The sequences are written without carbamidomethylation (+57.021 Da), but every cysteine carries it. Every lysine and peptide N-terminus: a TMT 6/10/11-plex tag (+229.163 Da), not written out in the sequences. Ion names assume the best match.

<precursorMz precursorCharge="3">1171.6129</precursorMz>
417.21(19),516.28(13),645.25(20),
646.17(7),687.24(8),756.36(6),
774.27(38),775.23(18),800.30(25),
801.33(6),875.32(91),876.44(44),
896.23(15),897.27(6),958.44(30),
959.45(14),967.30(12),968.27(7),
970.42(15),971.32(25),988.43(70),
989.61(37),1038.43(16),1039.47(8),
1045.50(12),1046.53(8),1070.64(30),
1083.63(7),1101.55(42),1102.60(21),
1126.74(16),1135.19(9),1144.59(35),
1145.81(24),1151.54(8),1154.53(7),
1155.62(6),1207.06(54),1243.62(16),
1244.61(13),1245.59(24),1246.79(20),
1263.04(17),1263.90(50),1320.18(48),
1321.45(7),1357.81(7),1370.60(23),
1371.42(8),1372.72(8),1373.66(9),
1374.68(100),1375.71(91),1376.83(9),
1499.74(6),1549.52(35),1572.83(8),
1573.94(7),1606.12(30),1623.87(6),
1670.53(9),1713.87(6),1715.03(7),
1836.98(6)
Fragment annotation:
m/z 417.21: y3
m/z 516.28: y4
m/z 645.25: y5
m/z 774.27: y6
m/z 875.32: y7
m/z 988.43: y8
m/z 1101.55: y9
m/z 1243.62: y11
m/z 1372.72: y12
m/z 1572.83: y14
m/z 687.24: b4
m/z 800.30: b5
m/z 958.44: b7
m/z 1045.50: b8
m/z 1144.59: b9
m/z 1245.59: b10
m/z 1374.68: b11
m/z 1713.87: b14
m/z 1207.06: b21 2+
m/z 1263.04: b22 2+
m/z 1320.18: b23 2+
m/z 1370.60: b24 2+
m/z 1499.74: b26 2+
m/z 756.36: y6-H2O
m/z 970.42: y8-H2O
m/z 1083.63: y9-H2O
m/z 1154.53: y10-H2O
m/z 1126.74: b19-H2O 2+
m/z 971.32: b16 2+ or y8-NH3
m/z 646.17: y5 isotope
m/z 775.23: y6 isotope
m/z 801.33: b5 isotope
m/z 876.44: y7 isotope
m/z 959.45: b7 isotope
m/z 989.61: y8 isotope
m/z 1046.53: b8 isotope
m/z 1102.60: y9 isotope
m/z 1244.61: y11 isotope
m/z 1246.79: b10 isotope
m/z 1375.71: b11 isotope
m/z 1573.94: y14 isotope
m/z 1715.03: b14 isotope
Candidate: SPSWISASVTEPLEQVEAEAALLTEEVLER
Confidence: 0.99
Modified residues: only the fixed ones
Molecular formula: C152[13C]4H251N36[15N]O54
Calculated mass: 3511.8137 Da
Mass error: +0.9 ppm
Share of listed intensity explained: 77%
Bonds covered: 18 of 29
Species: Homo sapiens
Measured neutral mass: 3511.817 Da
Residues the ladder does not order: S1-W4, S6-A7, P12-E14, Q15-V16, E17-A18, L28-R30

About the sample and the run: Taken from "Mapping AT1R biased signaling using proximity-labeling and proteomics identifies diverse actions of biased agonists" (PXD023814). Source organism: Homo sapiens. Experimental condition: material: cells (streptavidin-enriched proximity-labeled proteins); genotype: doxycycline-inducible AT1R-APEX overexpression; extract: biotin-streptavidin enrichment; method: TMT multiplexed labeling, Orbitrap. Digest: trypsin. Dissociation method: CID. Expect fragment mass errors of up to 0.5 m/z.